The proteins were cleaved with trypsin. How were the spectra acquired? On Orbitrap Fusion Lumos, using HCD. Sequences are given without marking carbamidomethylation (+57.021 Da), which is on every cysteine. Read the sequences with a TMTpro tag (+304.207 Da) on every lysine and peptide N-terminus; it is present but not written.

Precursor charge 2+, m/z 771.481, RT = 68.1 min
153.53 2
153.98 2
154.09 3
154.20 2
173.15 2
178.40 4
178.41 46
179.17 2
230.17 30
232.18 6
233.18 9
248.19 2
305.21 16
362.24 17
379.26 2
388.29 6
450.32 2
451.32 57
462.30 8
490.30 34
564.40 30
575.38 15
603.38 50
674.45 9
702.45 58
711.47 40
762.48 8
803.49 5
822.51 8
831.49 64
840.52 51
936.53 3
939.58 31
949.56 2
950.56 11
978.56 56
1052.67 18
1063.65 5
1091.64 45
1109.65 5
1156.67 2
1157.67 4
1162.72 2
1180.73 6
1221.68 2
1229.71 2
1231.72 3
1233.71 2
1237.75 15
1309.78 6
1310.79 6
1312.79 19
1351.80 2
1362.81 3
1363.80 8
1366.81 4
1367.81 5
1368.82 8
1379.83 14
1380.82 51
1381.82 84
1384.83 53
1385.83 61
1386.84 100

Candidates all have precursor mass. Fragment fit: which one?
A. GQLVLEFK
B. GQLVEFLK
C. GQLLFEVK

B, GQLVEFLK. Matches among the b and y ions: 10 for A, 14 for B and 8 for C.

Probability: 0.99
Annotated peaks: b5+ at 831.49 | b4+ at 702.45 | y1+ at 451.32 | b6+ at 978.56 | y4+ at 840.52 | b3+ at 603.38 | b7+ at 1091.64 | y3+ at 711.47 | b2+ at 490.30 | y5+ at 939.58 | y2+ at 564.40 | y6+ at 1052.67 | b1+ at 362.24 | whole tag at 305.21 | a3+ at 575.38 | a6+ at 950.56 | a4+ at 674.45 | y4-H2O+ at 822.51 | precursor-H2O++ at 762.48 | a2+ at 462.30 | y7+ at 1180.73 | a5+ at 803.49 | a7+ at 1063.65 | y7-H2O+ at 1162.72